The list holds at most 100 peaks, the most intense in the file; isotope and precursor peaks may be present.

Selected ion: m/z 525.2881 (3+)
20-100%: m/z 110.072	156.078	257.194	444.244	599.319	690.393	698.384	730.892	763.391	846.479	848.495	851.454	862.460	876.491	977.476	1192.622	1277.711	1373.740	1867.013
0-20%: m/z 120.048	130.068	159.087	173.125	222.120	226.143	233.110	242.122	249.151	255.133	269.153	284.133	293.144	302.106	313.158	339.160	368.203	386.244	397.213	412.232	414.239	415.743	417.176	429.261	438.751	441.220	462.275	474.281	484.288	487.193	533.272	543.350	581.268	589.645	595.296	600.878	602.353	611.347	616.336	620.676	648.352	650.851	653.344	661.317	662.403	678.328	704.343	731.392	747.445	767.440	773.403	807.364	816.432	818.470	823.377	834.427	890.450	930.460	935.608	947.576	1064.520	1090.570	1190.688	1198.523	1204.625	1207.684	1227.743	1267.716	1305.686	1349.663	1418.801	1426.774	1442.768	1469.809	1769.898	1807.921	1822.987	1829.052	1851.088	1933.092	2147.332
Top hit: LSGRLYWVDSKLH
Confidence: very high
Share of listed intensity explained: 36% | Bonds covered: 9 of 12 | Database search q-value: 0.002 | Protein: Low-density lipoprotein receptor (LDLR, P01130) | Position in protein: 571-583 | Protein's organism: Homo sapiens | Measured neutral mass: 1572.842 Da
Identified fragments:
- immonium H, 110.072
- y1, 156.078
- a2, 173.125
- b4-NH3, 397.213
- b4, 414.239
- internal-DSKL, 444.244
- y4, 484.288
- y5, 599.319
- b11++, 653.344
- a6, 662.403
- b6, 690.393
- y6, 698.384
- y12++, 730.892
- y12++ iso1, 731.392
- b7, 876.491
- b9, 1090.570
- b11, 1305.686
- y11, 1373.740
- b12, 1418.801
- y12-H2O, 1442.768

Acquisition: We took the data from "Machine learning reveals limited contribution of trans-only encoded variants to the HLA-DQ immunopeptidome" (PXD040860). Source organism: Homo sapiens. Experimental condition: run type: fraction series; material: HLA-homozygous B lymphoblastoid cells; medium: RPMI with 15% fetal bovine serum and sodium pyruvate; extract: HLA-DQ-bound peptides (SPVL3 antibody affinity eluate); fraction: RP-HPLC fraction 21. The samples were not digested with a protease. Spectra from TripleTOF 5600.